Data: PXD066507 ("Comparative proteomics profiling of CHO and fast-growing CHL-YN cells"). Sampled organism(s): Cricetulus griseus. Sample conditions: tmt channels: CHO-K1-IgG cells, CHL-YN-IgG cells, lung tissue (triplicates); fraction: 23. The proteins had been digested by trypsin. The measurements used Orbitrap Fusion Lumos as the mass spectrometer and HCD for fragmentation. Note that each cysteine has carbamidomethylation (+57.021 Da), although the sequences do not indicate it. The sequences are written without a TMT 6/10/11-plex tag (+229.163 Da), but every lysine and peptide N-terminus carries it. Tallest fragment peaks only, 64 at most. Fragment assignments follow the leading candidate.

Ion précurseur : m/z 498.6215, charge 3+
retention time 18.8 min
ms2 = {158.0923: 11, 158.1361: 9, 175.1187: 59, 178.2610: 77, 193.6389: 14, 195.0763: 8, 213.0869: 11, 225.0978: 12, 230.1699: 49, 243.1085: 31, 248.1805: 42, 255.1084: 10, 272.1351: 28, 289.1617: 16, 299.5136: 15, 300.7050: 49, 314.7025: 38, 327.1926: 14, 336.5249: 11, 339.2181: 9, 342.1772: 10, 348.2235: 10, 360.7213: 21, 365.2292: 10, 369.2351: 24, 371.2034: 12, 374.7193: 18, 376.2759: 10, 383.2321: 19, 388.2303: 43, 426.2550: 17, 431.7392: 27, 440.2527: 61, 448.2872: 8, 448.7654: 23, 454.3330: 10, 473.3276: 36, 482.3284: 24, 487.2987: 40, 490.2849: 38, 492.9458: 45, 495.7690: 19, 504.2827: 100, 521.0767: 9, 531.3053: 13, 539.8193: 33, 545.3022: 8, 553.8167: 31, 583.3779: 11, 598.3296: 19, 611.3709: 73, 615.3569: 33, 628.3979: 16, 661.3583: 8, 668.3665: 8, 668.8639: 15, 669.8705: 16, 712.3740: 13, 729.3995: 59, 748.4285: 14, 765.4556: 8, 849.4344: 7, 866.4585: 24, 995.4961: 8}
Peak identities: y1 at 175.1187 | y2 at 289.1617 | y3 at 388.2303 | y4 at 487.2987 | y5 at 615.3569 | y6 at 729.3995 | y7 at 866.4585 | y8 at 995.4961 | b1^2 at 193.6389 | b3 at 628.3979 | b3^2 at 314.7025 | b4 at 765.4556 | b4^2 at 383.2321 | b5^2 at 440.2527 | b6^2 at 504.2827 | b7^2 at 553.8167 | y1-NH3 at 158.0923 | y2-NH3 at 272.1351 | y3-NH3 at 371.2034 | y5-NH3 at 598.3296 | y6-NH3 at 712.3740 | y7-NH3 at 849.4344 | b2-NH3 at 482.3284 | b3-NH3 at 611.3709 | b4-NH3 at 748.4285 | b4-NH3^2 at 374.7193 | b5-NH3^2 at 431.7392 | b6-NH3^2 at 495.7690 | b7-NH3^2 at 545.3022 | prec-NH3^3 at 492.9458 | int NQ at 243.1085 | int NQV at 342.1772 | intact tag at 230.1699
Top hit: RIEHNQVVNR
How sure: confident
Mods: only the fixed ones; Formula: C60[13C]4H109N22[15N]O18; Monoisotopic mass: 1492.8425 Da; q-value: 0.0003; Protein match: Thymopoietin (Tmpo, A0A8C2MIA7); Protein positions: 215-224; Neutral mass: 1492.843 Da; Order not shown by the fragments: none